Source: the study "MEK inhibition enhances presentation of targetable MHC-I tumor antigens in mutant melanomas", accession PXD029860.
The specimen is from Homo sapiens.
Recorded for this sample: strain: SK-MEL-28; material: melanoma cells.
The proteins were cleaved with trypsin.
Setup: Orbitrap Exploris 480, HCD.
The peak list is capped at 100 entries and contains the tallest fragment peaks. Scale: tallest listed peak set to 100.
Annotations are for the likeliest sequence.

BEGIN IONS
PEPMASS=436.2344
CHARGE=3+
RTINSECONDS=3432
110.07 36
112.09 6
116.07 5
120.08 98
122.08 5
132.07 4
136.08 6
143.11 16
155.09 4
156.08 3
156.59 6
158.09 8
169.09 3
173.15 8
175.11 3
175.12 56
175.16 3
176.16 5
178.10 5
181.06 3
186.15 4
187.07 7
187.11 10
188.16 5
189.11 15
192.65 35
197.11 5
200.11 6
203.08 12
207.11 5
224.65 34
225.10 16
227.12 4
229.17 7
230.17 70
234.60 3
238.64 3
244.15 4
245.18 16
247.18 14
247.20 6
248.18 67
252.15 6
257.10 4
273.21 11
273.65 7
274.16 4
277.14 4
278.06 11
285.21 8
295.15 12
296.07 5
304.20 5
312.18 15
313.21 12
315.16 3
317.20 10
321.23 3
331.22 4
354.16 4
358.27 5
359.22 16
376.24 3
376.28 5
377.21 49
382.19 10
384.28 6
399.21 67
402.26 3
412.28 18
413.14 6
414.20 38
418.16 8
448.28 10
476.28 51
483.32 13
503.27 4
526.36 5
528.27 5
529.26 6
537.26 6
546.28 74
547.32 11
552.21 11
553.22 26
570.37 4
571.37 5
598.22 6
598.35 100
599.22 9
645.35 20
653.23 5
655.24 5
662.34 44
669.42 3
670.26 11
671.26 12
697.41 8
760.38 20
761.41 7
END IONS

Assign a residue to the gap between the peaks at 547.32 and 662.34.
The observed gap, 115.02, agrees with the residue mass of aspartate (D), 115.03.

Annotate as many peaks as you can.
H immonium = 110.07; R-NH3 immonium = 112.09; F immonium = 120.08; y2²⁺ = 156.59; y1-NH3 = 158.09; y1 = 175.12; int. AD = 187.07; int. SH-CO = 197.11; y3²⁺ = 200.11; int. SH = 225.10; intact tag = 230.17; y4²⁺ = 273.65; y2-NH3 = 295.15; y2 = 312.18; b1 = 377.21; y3-NH3 = 382.19; y3 = 399.21; b2-CH4SO = 412.28; a2 = 448.28; b2 = 476.28; b3-CH4SO = 483.32; y4-H2O = 528.27; y4-NH3 = 529.26; y4 = 546.28; b3 = 547.32; b4-CH4SO = 598.35; y5 = 645.35; b4 = 662.34; b5-CH4SO = 697.41; y6 = 760.38; b5 = 761.41

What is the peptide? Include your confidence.
(tmt)-M(ox)VADVFSHR - 99%

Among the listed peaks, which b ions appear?
b1, b2, b3, b4 and b5.